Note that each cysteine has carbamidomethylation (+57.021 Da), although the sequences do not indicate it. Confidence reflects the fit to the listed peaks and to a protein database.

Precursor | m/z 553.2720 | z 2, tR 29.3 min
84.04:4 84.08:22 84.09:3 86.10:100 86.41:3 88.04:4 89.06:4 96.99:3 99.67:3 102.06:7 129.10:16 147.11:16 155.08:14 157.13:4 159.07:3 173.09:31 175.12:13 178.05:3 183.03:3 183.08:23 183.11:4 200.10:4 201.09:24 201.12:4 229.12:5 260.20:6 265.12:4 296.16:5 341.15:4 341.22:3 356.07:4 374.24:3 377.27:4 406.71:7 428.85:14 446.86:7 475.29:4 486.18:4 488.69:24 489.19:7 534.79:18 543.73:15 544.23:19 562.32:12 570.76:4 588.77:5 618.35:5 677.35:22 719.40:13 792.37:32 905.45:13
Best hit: EALDN[+0.9840]STNLK - almost certain, 99%
Chemical formula: C45H76N12O20; Precursor mass error: -0.4 ppm; Cleavages seen: 8 of 9; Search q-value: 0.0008
Fragment assignments: {"y1": 147.11, "y2": 260.20, "y3": 374.24, "y4": 475.29, "y5": 562.32, "y6": 677.35, "y7": 792.37, "y8": 905.45, "b2": 201.09, "b5": 544.23, "y1-H2O": 129.10, "b2-H2O": 183.08, "b3-H2O": 296.16, "a1": 102.06, "a2": 173.09, "internal-LD-CO": 201.12, "internal-LD": 229.12, "imm(E-H2O)": 84.04, "imm(K-NH3)": 84.08, "imm(L/I)": 86.10, "imm(D)": 88.04}

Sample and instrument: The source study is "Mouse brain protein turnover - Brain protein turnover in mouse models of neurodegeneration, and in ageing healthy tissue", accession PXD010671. organism=Mus musculus. Mice fed 13C6-lysine diet for 6-8 days; tissue fractionated, proteins detergent-extracted, SDS-PAGE, 16 gel slices in-gel trypsin digested; nanoLC C18 120 min gradient, Q Exactive Plus DDA HCD; SILAM turnover and label-free quantification in MaxQuant. Recorded for this sample: medium: heavy lysine (13C6-lysine) diet. Digestion: trypsin. Method used for fragmentation: HCD.